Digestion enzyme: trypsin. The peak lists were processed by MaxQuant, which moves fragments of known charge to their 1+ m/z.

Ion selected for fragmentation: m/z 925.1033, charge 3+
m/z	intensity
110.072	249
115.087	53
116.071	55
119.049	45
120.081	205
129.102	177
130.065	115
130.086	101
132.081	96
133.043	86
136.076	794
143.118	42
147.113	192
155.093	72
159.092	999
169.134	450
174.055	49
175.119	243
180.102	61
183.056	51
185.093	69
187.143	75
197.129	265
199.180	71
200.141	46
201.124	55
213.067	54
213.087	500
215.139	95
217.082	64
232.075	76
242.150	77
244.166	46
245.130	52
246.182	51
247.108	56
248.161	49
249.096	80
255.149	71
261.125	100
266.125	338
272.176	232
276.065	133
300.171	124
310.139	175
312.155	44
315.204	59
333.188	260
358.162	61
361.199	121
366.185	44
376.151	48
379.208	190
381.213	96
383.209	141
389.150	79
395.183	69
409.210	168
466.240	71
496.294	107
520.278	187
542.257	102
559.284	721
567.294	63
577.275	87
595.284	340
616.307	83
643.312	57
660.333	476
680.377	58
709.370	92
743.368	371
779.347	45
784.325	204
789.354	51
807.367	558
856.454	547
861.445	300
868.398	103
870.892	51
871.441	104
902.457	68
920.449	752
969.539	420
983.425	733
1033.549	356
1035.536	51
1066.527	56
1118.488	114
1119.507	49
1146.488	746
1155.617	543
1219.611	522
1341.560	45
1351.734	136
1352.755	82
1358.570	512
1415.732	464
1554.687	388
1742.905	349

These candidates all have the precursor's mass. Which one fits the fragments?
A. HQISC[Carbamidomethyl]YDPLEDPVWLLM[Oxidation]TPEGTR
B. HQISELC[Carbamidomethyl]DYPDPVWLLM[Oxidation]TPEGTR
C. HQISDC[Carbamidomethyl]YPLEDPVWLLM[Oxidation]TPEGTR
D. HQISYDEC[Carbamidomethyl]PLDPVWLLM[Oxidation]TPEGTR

The answer is B.

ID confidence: confident, 99%
Interpreted peaks: immonium H 110.072; immonium C(cam) 133.043; immonium Y 136.076; immonium W 159.092; internal PV-28 169.134; y1 175.119; internal PD-28 185.093; internal PV 197.129; internal IS 201.124; internal PD 213.087; internal SE 217.082; internal QI 242.150; b2-17 249.096; internal YP 261.125; b2 266.125; internal WL-28 272.176; internal C[Carbamidomethyl]D 276.065; internal WL 300.171; internal PDP 310.139; internal DPV 312.155; y3 333.188; b3-18 361.199; internal DYP 376.151; b3 379.208; internal PVW 383.209; internal LC[Carbamidomethyl]D 389.150; y7-18^2 395.183; internal PDPV 409.210; b4 466.240; internal PVWL 496.294; y5-17 542.257; y5 559.284; b5-18 577.275; b5 595.284; y6 660.333; y7-64 743.368; y7-18 789.354; y7 807.367; y8-64 856.454; b7 868.398; b14^2 870.892; y8 920.449; y9-64 969.539; b8 983.425; a9 1118.488; b9 1146.488; y10-64 1155.617; y10 1219.611; y12-64 1351.734; b11 1358.570; y12 1415.732; b13 1554.687